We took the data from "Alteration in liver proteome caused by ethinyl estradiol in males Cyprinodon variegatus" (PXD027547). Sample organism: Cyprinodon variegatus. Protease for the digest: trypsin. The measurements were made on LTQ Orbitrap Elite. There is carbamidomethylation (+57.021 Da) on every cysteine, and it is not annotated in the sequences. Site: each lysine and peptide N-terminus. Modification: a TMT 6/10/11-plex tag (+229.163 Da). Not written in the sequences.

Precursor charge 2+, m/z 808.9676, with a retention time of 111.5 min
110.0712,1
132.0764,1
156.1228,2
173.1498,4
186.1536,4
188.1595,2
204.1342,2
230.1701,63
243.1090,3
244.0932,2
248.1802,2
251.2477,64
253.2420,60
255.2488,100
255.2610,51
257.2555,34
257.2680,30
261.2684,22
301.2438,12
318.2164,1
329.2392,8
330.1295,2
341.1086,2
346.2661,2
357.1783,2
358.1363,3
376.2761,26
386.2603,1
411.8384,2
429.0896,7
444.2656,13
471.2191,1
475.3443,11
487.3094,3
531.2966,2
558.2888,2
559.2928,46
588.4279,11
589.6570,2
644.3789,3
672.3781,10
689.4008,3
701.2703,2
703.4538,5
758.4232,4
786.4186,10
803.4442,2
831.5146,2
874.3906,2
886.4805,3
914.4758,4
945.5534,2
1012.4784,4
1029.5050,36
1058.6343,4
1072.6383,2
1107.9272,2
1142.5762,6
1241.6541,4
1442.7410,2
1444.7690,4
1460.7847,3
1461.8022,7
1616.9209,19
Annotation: 376.2761 (y1 +K), 475.3443 (y2 +V), 588.4279 (y3 +I), 703.4538 (y4 +D), 831.5146 (y5 +Q), 945.5534 (y6 +N), 1058.6343 (y7 +L), 329.2392 (b1 +V), 444.2656 (b2 +D), 559.2928 (b3 +D), 672.3781 (b4 +L), 786.4186 (b5 +N), 914.4758 (b6 +Q), 1029.5050 (b7 +D), 1241.6541 (b9 +IV), 1012.4784 (b7-NH3), 301.2438 (a1), 531.2966 (a3), 644.3789 (a4), 758.4232 (a5), 886.4805 (a6), 1616.9209 (p), 357.1783 (int(QDI)), 358.1363 (int(NQD)), 471.2191 (int(DLNQ)), 230.1701 (tag ion)
ID: VDDLNQDIVK 99%
Mods: only the fixed ones | Molecular formula: C65[13C]8H123N15[15N]2O23 | Calculated mass: 1615.9187 Da | Mass error: +1.2 ppm | Explained intensity: 41% | Bonds covered: 9 of 9 | Taxon: Cyprinodon variegatus